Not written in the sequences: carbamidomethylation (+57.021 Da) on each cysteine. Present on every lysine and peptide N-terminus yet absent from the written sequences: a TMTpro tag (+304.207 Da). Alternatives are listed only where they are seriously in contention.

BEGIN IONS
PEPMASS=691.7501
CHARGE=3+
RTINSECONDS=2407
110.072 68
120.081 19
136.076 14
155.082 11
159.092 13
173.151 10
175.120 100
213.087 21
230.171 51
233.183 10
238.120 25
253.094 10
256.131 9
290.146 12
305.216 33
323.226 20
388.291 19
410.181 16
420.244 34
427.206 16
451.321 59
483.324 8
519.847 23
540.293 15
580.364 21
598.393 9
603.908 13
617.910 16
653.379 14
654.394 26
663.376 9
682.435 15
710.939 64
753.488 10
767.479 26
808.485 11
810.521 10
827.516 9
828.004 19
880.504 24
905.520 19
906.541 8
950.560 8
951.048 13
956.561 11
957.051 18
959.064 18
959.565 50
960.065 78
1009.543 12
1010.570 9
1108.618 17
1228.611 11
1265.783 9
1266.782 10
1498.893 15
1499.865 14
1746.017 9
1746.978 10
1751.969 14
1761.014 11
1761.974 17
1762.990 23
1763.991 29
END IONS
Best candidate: DLKVENILLHDR
Estimated confidence: 0.99
PTMs: only the fixed ones; Chemical formula: C80[13C]14H159N21[15N]4O26; Calculated mass: 2072.2239 Da; Bonds covered: 10 of 11; From protein: AP2-associated protein kinase 1 (Aak1, Q3UHJ0); Position in protein: 176-187; Observed mass: 2072.228 Da
Peak annotations:
- imm H, 110.072
- y1, 175.120
- y2, 290.146
- whole tag, 305.216
- y3-NH3, 410.181
- b1, 420.244
- y3, 427.206
- b3(2+), 483.324
- y4, 540.293
- y5, 653.379
- b6(2+), 654.394
- b7(2+), 710.939
- b8(2+), 767.479
- y11(2+), 827.516
- y7, 880.504
- y8, 1009.543
- y9, 1108.618

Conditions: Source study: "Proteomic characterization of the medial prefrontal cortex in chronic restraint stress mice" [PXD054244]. This one is from Mus musculus. Conditions of this sample: material: medial prefrontal cortex. Digestion: trypsin. Acquisition instrument: Orbitrap Fusion Lumos.